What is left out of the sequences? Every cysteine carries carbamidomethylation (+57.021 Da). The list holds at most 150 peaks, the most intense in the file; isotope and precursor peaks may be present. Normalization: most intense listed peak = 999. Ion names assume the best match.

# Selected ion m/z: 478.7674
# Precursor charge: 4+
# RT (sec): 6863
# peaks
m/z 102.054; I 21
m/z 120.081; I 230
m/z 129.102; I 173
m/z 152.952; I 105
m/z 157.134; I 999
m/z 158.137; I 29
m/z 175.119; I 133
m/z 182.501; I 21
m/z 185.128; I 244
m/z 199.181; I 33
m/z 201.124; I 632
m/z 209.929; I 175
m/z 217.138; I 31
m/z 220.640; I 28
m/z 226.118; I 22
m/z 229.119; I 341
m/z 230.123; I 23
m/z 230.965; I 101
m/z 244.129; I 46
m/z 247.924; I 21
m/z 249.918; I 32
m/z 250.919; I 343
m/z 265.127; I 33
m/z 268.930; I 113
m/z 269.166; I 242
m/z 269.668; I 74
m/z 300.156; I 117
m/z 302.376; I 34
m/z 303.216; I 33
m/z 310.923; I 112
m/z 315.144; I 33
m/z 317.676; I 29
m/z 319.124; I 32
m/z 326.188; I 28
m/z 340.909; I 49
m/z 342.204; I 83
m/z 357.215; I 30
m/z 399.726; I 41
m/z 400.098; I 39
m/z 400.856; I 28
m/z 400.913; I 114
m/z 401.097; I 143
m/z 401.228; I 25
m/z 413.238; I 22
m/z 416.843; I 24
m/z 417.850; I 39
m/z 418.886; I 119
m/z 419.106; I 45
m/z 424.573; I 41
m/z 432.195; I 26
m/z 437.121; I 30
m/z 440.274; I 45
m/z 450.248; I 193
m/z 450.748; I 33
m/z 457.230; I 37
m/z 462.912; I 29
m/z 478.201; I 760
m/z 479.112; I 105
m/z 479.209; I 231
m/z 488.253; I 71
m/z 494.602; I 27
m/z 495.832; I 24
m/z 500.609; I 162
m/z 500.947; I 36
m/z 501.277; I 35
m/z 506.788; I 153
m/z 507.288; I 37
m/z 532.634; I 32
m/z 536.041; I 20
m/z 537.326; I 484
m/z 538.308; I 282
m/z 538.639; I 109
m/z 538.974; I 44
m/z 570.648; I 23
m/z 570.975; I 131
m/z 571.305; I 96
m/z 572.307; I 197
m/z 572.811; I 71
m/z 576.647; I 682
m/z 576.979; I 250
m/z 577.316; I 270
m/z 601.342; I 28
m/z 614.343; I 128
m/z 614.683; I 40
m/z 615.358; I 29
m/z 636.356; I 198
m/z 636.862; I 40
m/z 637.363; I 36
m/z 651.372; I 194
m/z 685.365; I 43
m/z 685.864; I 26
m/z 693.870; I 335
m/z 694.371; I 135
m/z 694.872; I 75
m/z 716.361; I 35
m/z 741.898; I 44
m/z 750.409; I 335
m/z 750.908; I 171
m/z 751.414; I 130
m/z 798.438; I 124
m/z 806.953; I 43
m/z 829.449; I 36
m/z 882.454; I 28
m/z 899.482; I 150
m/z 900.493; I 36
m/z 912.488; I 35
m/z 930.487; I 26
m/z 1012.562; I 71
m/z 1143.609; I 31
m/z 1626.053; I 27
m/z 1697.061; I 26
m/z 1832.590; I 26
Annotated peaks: y(1) +R = 175.12, y(2) +K = 303.22, y(3) +H = 440.27, y(3)(2+) = 220.64, y(4) +P = 537.33, y(4)(2+) = 269.17, y(5) +N = 651.37, y(5)(2+) = 326.19, y(6) +F = 798.44, y(6)(2+) = 399.73, y(7) +T = 899.48, y(7)(2+) = 450.25, y(8) +L = 1012.56, y(8)(2+) = 506.79, y(9) +M = 1143.61, y(9)(2+) = 572.31, y(10)(2+) +K = 636.36, y(10)(3+) = 424.57, y(11)(2+) +D = 693.87, y(11)(3+) = 462.91, y(12)(2+) +L = 750.41, y(12)(3+) = 500.61, y(13)(2+) +L = 806.95, y(13)(3+) = 538.31, y(14)(3+) +D = 576.65, y(15)(3+) +L = 614.34, b(2) +AL = 185.13, b(3) +D = 300.16, b(4) +L = 413.24, y(5)-17(2+) = 317.68, y(7)-17 = 882.45, y(12)-17(2+) = 741.90, y(15)-17(2+) = 912.49, a(2) = 157.13, internal LD-28 = 201.12, internal LD = 229.12, internal DK = 244.13, internal LDL = 342.20, internal LDK = 357.22, internal DLLD = 457.23, internal LDKM = 488.25, imm(F) = 120.08, a(2) isotope = 158.14, internal LD isotope = 230.12, y(4)(2+) isotope = 269.67, y(7)(2+) isotope = 450.75, y(12)(3+) isotope = 500.95, y(12)(3+) 2nd isotope = 501.28, y(8)(2+) isotope = 507.29, y(13)(3+) isotope = 538.64, y(13)(3+) 2nd isotope = 538.97, y(9)(2+) isotope = 572.81, y(14)(3+) isotope = 576.98, y(14)(3+) 2nd isotope = 577.32, y(15)(3+) isotope = 614.68, y(10)(2+) isotope = 636.86, y(10)(2+) 2nd isotope = 637.36, y(11)(2+) isotope = 694.37, y(11)(2+) 2nd isotope = 694.87, y(12)(2+) isotope = 750.91, y(12)(2+) 2nd isotope = 751.41, y(7) isotope = 900.49
Assignment: ALDLLDKMLTFNPHKR, near certain, 99%
Elemental formula: C86H142N24O23S
Theoretical neutral mass: 1911.0400 Da
Precursor error: +0.2 ppm
Bonds covered: 15 of 15
Protein: Mitogen-activated protein kinase 1 (MAPK1, P28482)
Location: 286-301
Species: Homo sapiens
Observed mass: 1911.040 Da

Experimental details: In terms of species, the sample is from Homo sapiens. The sample: material: cultured breast cancer cells. Proteins were cut into peptides with trypsin. The data were collected using HCD fragmentation.